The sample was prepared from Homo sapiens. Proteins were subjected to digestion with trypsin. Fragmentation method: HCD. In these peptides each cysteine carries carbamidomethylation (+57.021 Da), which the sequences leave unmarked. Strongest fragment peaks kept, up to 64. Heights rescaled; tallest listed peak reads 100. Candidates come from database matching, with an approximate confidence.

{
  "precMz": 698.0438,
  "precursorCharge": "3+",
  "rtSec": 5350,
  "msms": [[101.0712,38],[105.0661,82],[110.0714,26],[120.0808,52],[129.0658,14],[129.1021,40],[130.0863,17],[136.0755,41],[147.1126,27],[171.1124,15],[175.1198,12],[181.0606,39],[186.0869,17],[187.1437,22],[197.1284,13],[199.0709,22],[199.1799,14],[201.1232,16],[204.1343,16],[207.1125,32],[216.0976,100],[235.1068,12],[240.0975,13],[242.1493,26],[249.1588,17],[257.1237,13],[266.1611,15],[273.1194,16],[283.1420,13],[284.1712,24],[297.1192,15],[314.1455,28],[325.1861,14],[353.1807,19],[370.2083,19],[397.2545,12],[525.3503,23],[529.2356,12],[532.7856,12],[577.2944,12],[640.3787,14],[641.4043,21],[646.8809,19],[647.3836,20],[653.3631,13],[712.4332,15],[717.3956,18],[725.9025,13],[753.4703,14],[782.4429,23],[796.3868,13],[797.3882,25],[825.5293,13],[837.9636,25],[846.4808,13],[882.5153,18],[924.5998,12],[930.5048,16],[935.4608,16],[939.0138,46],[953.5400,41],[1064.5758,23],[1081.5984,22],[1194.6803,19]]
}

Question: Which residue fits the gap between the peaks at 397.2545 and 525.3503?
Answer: Observed difference: 128.0958. Matching residue: lysine (K). Residue mass: 128.0950.

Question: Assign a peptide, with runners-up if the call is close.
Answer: SQGQQLQQLQAELDKLHK
Est. probability: 99%
Runners-up: -

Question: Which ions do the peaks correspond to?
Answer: imm(Q) 101.0712, imm(H) 110.0714, y1-H2O 129.1021, y1-NH3 130.0863, y1 147.1126, int. QG 186.0869, b2-NH3 199.0709, b2 216.0976, int. QL 242.1493, int. QQ 257.1237, y2-H2O 266.1611, b3 273.1194, y2 284.1712, int. QGQ 314.1455, int. QQL 370.2083, y3 397.2545, y4 525.3503, b5 529.2356, y9-NH3²⁺ 532.7856, y5 640.3787, y11-NH3²⁺ 653.3631, y12-NH3²⁺ 717.3956, y12²⁺ 725.9025, y13²⁺ 782.4429, y14-NH3²⁺ 837.9636, y14²⁺ 846.4808, y16-NH3²⁺ 930.5048, y16²⁺ 939.0138, y8 953.5400, y9-NH3 1064.5758, y9 1081.5984, y10 1194.6803